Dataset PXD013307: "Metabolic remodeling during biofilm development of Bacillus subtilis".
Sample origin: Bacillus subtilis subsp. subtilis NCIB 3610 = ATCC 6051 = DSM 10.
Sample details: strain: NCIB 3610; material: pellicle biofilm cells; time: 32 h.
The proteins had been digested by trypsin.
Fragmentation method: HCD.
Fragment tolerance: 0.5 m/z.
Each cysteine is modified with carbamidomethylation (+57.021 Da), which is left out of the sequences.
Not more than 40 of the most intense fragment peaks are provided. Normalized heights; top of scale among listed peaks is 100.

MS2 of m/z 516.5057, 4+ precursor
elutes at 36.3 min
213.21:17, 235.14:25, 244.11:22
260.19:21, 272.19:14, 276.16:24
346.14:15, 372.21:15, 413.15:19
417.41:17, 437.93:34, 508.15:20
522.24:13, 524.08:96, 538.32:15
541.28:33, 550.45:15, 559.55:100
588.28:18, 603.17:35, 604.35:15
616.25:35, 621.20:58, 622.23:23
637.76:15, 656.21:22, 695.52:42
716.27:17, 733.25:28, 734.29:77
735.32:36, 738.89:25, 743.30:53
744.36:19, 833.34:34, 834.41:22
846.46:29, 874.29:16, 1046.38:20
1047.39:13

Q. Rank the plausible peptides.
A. HPEASVIVLAGDMSDQHTR
Estimated confidence: high

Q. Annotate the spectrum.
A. 276.16 is y2; 413.15 is y3; 541.28 is y4; 656.21 is y5; 743.30 is y6; 372.21 is y6++; 874.29 is y7; 1046.38 is y9; 524.08 is y9++; 559.55 is y10++; 616.25 is y11++; 235.14 is b2; 522.24 is b5; 621.20 is b6; 734.29 is b7; 833.34 is b8; 417.41 is b8++; 346.14 is b3-H2O; 603.17 is b6-H2O; 716.27 is b7-H2O; 695.52 is b14-H2O++; 437.93 is y7++ or y12-H2O+++; 604.35 is b6-H2O isotope; 622.23 is b6 isotope; 735.32 is b7 isotope; 744.36 is y6 isotope; 834.41 is b8 isotope; 1047.39 is y9 isotope